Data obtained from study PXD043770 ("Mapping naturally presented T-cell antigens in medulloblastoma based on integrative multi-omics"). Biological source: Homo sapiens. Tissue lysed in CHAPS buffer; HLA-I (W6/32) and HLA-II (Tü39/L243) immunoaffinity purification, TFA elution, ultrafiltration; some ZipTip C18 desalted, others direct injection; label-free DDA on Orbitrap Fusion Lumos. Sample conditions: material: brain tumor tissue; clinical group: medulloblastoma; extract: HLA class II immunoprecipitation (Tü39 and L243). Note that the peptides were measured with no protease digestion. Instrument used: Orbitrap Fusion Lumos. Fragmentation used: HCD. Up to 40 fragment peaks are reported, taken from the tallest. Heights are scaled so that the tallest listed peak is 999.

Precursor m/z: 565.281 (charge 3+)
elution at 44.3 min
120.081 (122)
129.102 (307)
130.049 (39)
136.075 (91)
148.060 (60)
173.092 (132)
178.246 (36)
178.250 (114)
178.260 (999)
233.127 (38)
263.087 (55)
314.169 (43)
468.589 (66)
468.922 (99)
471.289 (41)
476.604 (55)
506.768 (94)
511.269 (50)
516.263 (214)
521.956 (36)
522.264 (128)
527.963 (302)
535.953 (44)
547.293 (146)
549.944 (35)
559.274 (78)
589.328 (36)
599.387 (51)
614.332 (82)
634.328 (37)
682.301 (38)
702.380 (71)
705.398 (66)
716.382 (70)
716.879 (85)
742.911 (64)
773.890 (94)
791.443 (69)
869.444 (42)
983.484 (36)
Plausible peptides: {"EGRWRLVDSKGFDE": "90%"}
Monoisotopic mass: 1692.8220 Da
Intensity explained: 23%
Backbone bonds with an ion: 5 of 13
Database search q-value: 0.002
Protein's organism: Homo sapiens
Measured neutral mass: 1692.821 Da
Order taken from the database: G2-D8, S9-K10, G11-F12
What each peak is:
120.081 (122) imm F
129.102 (307) ?
130.049 (39) y1-H2O
136.075 (91) ?
148.060 (60) y1
173.092 (132) ?
178.246 (36) ?
178.250 (114) ?
178.260 (999) ?
233.127 (38) ?
263.087 (55) y2
314.169 (43) ?
468.589 (66) ?
468.922 (99) ?
471.289 (41) ?
476.604 (55) ?
506.768 (94) b8++
511.269 (50) ?
516.263 (214) ?
521.956 (36) ?
522.264 (128) y13+++
527.963 (302) ?
535.953 (44) ?
547.293 (146) ?
549.944 (35) ?
559.274 (78) p-H2O+++
589.328 (36) ?
599.387 (51) ?
614.332 (82) b10++
634.328 (37) b11-NH3++
682.301 (38) y6
702.380 (71) ?
705.398 (66) ?
716.382 (70) b12++
716.879 (85) b12++ 13C
742.911 (64) ?
773.890 (94) b13++
791.443 (69) ?
869.444 (42) ?
983.484 (36) ?